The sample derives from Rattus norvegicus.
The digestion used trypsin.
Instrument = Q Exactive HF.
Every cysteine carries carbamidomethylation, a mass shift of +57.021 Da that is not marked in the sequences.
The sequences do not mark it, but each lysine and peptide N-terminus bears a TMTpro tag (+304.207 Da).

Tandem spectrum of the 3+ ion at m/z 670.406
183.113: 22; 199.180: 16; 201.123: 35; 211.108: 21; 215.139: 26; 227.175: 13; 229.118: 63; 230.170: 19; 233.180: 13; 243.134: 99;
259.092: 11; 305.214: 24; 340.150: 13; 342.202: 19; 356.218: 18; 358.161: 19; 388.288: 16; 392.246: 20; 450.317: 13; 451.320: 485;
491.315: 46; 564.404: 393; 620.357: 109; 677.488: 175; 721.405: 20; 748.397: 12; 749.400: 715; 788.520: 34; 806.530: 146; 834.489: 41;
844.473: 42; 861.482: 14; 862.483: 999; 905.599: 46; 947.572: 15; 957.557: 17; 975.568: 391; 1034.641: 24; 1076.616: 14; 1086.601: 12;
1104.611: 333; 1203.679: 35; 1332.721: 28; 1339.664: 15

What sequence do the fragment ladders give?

For precursor m/z 670.406 and charge 3+: neutral mass 2008.196 Da.

For the y series, read from the C-terminus and start from water plus a proton (19.018):
y1 451.320: +432.302 = K(+304.21)
y2 564.404: +113.084 = L/I
y3 677.488: +113.084 = L/I
y4 806.530: +129.042 = E
y5 905.599: +99.069 = V
y6 1034.641: +129.042 = E
From the final y ion to the full peptide (MH+): 974.56 = unidentified residues

Take a proton (1.007) as the start and read the b series from the N-terminus:
b1 392.246: +391.239 = S with the terminal +304.21
b2 491.315: +99.069 = V
b3 620.357: +129.042 = E
b4 749.400: +129.043 = E
b5 862.483: +113.083 = L/I
b6 975.568: +113.085 = L/I
b7 1104.611: +129.043 = E
b8 1203.679: +99.068 = V
b9 1332.721: +129.042 = E
Delta mass, final b ion to full peptide (MH+ minus water): 658.47 = unidentified residues

The peptide matched here is SVEELLEVELLK; its mass is calculated as 2008.195 Da. The masses do not tell L from I, so that choice is not read from the ladders.

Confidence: 99%
Labelled peaks: 862.483 is b5; 749.400 is b4; 451.320 is y1; 564.404 is y2; 975.568 is b6; 1104.611 is b7; 677.488 is y3; 806.530 is y4; 620.357 is b3; 243.134 is int(EL); 229.118 is int(VE); 905.599 is y5; 491.315 is b2; 844.473 is b5-H2O; 834.489 is a5; 201.123 is int(VE-CO); 1203.679 is b8; 788.520 is y4-H2O; 1332.721 is b9; 215.139 is int(EL-CO); 305.214 is tag ion; 1034.641 is y6; 211.108 is int(VE-H2O); 721.405 is a4; 392.246 is b1; 358.161 is int(VEE); 342.202 is int(LEV); 356.218 is int(ELL); 957.557 is b6-H2O; 199.180 is int(LL-CO); 947.572 is a6; 1076.616 is a7; 340.150 is int(VEE-H2O); 227.175 is int(LL); 1086.601 is b7-H2O; 259.092 is int(EE)